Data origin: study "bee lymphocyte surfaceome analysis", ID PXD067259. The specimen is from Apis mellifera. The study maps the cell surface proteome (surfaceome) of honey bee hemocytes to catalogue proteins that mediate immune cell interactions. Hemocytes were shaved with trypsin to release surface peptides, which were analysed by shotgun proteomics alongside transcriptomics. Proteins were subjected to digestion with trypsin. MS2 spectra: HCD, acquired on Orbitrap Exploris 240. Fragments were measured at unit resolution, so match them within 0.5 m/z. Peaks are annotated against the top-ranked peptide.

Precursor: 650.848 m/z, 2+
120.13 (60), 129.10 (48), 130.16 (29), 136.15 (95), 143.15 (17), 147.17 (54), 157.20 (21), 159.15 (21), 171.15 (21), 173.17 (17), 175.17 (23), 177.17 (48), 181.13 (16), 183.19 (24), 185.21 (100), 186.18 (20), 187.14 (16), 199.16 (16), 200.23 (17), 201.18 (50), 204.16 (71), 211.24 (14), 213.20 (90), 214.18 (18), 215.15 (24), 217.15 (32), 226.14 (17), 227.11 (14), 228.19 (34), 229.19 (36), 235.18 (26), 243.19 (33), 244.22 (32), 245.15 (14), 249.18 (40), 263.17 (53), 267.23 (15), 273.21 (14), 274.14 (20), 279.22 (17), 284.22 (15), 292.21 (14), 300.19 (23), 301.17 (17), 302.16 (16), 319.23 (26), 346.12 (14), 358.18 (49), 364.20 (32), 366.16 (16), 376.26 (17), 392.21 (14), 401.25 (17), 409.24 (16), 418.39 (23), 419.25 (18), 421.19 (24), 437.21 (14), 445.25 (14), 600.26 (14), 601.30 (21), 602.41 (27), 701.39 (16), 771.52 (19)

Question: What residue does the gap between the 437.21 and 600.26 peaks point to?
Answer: Spacing 163.05 -> tyrosine (Y), residue mass 163.06.

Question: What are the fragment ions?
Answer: [(147.17, "y1"), (204.16, "y2"), (319.23, "y3"), (418.39, "y4"), (602.41, "y6"), (701.39, "y7"), (171.15, "b2"), (300.19, "b3"), (437.21, "b4"), (600.26, "b5"), (129.10, "y1-H2O"), (401.25, "y4-NH3"), (143.15, "a2"), (409.24, "a4"), (136.15, "Y immonium")]

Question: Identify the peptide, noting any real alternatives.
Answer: VAEHYVAIVDGK
Assignment confidence: 99%

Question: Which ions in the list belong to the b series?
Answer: b2, b3, b4 and b5.

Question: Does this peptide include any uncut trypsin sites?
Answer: It has none.

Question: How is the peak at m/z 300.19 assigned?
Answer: Ion b3 is the peak at m/z 300.19: the first 3 residues (VAE), charge 1+.